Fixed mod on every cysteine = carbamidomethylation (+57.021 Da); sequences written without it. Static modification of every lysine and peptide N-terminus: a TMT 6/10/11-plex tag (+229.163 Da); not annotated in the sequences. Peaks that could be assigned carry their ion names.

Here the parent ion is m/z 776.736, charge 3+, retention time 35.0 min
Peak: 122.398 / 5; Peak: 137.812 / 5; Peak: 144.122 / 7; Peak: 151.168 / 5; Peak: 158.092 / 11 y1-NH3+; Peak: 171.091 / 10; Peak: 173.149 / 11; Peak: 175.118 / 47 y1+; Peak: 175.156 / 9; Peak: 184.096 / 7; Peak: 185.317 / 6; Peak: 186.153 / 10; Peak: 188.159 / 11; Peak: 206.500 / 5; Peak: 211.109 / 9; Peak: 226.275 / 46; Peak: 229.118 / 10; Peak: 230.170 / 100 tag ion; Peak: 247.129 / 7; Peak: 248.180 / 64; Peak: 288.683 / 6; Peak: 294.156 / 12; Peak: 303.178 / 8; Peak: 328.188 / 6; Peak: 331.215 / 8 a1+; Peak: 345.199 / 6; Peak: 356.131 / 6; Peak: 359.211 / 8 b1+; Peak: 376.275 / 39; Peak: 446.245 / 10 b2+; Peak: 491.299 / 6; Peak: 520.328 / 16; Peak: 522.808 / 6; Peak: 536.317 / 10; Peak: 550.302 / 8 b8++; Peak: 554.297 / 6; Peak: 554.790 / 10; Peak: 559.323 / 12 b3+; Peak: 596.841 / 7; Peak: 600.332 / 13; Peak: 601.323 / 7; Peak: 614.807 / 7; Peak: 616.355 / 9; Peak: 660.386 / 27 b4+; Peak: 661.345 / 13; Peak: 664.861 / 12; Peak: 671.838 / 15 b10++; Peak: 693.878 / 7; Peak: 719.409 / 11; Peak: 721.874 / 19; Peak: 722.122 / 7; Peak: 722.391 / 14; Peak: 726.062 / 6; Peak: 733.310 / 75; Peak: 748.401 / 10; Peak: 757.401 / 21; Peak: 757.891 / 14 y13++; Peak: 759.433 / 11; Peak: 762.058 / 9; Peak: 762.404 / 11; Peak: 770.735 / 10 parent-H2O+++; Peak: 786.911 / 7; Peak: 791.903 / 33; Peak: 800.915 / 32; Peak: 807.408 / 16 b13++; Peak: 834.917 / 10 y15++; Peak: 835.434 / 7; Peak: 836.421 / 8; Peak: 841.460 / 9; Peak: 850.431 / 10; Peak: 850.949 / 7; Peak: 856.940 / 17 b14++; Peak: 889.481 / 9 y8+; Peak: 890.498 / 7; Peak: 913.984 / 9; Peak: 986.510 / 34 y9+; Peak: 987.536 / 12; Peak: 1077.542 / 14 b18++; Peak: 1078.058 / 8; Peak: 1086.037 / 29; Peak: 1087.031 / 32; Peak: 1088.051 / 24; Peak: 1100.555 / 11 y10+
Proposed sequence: ESLTPGREENPSSVLAQER - 99%
Mods: only the fixed ones | Calculated mass: 2327.1920 Da | Intensity explained: 30% | Bonds covered: 12 of 18 | From protein: Glucocorticoid receptor (NR3C1, P04150) | Taxon: Homo sapiens | Precursor neutral mass: 2327.186 Da

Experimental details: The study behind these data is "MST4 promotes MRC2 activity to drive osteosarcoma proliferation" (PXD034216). This sample is of Homo sapiens origin. Sample details: strain: SaOS-2; material: osteosarcoma cells; tmt mix: MST4 overexpression and empty vector control, three replicates each. The protein sample was treated with trypsin for digestion. Instrument used: Orbitrap Fusion. Fragmentation used: HCD.